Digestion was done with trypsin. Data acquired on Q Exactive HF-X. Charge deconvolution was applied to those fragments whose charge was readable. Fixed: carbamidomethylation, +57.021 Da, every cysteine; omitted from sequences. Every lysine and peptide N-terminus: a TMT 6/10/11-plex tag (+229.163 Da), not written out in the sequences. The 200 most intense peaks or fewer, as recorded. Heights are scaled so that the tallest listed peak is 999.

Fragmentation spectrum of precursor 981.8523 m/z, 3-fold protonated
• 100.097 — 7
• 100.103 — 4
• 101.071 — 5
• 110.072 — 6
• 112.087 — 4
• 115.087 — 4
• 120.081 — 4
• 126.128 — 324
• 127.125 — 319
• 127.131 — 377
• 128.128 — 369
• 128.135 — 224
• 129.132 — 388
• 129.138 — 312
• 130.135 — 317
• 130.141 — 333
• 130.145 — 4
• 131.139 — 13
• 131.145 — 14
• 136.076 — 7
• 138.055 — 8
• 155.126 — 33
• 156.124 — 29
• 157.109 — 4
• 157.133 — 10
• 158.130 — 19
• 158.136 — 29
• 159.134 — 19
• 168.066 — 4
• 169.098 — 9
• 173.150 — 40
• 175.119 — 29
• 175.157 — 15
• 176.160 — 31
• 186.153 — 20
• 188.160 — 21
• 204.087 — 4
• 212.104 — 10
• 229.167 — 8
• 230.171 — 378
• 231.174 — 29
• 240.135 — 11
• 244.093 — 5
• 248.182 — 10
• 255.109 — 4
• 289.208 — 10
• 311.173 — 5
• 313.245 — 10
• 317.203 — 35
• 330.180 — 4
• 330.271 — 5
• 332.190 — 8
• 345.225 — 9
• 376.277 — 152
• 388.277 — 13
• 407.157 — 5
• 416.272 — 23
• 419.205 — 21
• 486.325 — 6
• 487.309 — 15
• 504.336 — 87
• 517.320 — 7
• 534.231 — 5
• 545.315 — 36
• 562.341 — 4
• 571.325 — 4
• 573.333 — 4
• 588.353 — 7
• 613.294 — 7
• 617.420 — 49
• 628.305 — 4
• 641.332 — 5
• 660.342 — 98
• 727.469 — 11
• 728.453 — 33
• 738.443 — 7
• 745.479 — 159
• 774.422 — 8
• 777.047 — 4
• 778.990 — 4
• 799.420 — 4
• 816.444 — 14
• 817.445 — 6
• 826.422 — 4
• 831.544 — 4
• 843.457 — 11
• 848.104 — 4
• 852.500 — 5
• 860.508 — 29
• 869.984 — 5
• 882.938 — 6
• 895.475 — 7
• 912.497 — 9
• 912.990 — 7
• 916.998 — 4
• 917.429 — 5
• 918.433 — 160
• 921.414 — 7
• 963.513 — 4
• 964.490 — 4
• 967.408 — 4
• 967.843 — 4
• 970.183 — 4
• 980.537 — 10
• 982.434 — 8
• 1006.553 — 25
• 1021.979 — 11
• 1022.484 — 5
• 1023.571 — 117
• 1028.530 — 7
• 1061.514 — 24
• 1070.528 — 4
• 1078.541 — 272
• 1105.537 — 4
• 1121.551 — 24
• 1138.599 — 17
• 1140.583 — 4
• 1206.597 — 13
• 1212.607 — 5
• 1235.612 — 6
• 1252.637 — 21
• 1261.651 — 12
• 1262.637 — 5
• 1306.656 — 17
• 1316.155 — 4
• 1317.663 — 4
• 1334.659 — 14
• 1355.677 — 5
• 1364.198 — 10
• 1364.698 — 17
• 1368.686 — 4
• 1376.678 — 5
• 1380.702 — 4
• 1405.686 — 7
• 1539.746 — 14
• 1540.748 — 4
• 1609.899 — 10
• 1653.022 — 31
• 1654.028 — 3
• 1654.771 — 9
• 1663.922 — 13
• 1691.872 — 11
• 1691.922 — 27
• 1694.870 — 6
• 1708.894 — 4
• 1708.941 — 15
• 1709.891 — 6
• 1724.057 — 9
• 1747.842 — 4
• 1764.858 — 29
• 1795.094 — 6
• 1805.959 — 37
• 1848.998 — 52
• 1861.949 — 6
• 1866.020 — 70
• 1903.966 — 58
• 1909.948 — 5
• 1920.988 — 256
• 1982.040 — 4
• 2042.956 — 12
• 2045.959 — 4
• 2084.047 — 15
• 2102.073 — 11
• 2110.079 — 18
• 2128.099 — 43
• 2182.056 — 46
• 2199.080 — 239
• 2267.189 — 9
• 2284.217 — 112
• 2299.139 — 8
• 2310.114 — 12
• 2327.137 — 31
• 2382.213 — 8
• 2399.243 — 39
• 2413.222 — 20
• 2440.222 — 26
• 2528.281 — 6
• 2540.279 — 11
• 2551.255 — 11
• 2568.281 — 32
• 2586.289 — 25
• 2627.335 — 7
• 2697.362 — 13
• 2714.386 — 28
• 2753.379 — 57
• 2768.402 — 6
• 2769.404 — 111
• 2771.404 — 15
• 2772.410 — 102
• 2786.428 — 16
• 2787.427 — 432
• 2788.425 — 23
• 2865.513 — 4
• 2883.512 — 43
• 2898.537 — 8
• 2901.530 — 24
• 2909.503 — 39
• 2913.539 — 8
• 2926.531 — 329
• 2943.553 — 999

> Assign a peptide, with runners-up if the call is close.
SVEDRFDQQKNDYDQLQK (confident, 99%)

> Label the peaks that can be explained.
- imm(Q), 101.07
- imm(R-NH3), 112.09
- imm(F), 120.08
- reporter ion, 126.13
- reporter ion, 127.13
- reporter ion, 127.13
- reporter ion, 128.13
- reporter ion, 128.14
- reporter ion, 129.13
- reporter ion, 129.14
- reporter ion, 130.14
- reporter ion, 130.14
- reporter ion, 130.15
- reporter ion, 131.14
- reporter ion, 131.15
- imm(Y), 136.08
- whole tag, 230.17
- whole tag iso1, 231.17
- int. DQ, 244.09
- a1, 289.21
- b1, 317.20
- y1, 376.28
- a2, 388.28
- int. YDQ, 407.16
- b2, 416.27
- int. DRF, 419.21
- y2-H2O, 486.33
- y2-NH3, 487.31
- y2, 504.34
- a3, 517.32
- int. DRFD, 534.23
- b3, 545.32
- y3, 617.42
- b4, 660.34
- y4-H2O, 727.47
- y4-NH3, 728.45
- y4, 745.48
- b5-NH3, 799.42
- b5, 816.44
- b5 iso1, 817.45
- y5, 860.51
- b6, 963.51
- y6-NH3, 1006.55
- y6, 1023.57
- b7-NH3, 1061.51
- b7, 1078.54
- y7, 1138.60
- b8, 1206.60
- y8-NH3, 1235.61
- y8, 1252.64
- a9, 1306.66
- b9, 1334.66
- y9, 1609.90
- a10, 1663.92
- b10, 1691.92
- b11, 1805.96
- y11-NH3, 1849.00
- y11, 1866.02
- b12-NH3, 1903.97
- b12, 1920.99
- b13, 2084.05
- y13, 2128.10
- b14-NH3, 2182.06
- b14, 2199.08
- y14-NH3, 2267.19
- y14, 2284.22
- a15, 2299.14
- b15-NH3, 2310.11
- b15, 2327.14
- y15-NH3, 2382.21
- y15, 2399.24
- b16, 2440.22
- y16, 2528.28
- a17, 2540.28
- b17-NH3, 2551.26
- b17, 2568.28
- y17, 2627.34
- parent, 2943.55